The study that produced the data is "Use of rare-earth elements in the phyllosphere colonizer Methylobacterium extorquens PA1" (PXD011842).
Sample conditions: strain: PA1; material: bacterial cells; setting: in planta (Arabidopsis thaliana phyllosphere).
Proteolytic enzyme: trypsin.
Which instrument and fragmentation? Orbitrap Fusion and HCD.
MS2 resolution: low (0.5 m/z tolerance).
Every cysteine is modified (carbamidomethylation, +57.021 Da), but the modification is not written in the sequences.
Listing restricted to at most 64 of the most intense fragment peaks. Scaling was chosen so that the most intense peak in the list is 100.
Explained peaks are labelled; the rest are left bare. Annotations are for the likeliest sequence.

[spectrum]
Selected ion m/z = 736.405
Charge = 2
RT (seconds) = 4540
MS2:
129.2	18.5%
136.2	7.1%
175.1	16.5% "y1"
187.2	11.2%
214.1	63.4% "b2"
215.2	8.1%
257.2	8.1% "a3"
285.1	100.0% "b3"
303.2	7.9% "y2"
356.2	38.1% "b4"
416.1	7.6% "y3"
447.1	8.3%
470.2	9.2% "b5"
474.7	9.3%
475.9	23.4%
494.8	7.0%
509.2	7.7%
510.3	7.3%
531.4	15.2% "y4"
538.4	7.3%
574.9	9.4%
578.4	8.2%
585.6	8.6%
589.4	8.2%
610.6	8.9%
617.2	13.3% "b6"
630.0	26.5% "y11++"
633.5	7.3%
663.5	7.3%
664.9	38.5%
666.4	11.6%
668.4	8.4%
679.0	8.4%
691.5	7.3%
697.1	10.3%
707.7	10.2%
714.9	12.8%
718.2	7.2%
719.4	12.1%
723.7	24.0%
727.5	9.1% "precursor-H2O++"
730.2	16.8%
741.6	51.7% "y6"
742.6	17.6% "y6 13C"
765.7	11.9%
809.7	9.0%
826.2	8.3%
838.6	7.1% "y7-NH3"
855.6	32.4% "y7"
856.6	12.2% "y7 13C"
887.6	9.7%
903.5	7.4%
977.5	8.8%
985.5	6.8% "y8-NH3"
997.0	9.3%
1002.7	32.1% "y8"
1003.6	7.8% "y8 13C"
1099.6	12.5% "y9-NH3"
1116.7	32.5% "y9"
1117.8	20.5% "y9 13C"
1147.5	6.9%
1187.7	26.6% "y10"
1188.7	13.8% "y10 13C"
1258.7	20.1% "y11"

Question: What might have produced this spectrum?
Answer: (+43.01)-AVAANFNPLDLKR (90%)

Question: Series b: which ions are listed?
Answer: b2, b3, b4, b5 and b6.

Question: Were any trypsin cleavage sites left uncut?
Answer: The number of missed sites is 1: after K12.

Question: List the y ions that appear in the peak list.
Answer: y1, y2, y3, y4, y6, y7, y8, y9, y10 and y11.

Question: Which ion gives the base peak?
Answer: The peak at m/z 285.1 comes from b3, that is, the first 3 residues (AVA), charge 1+.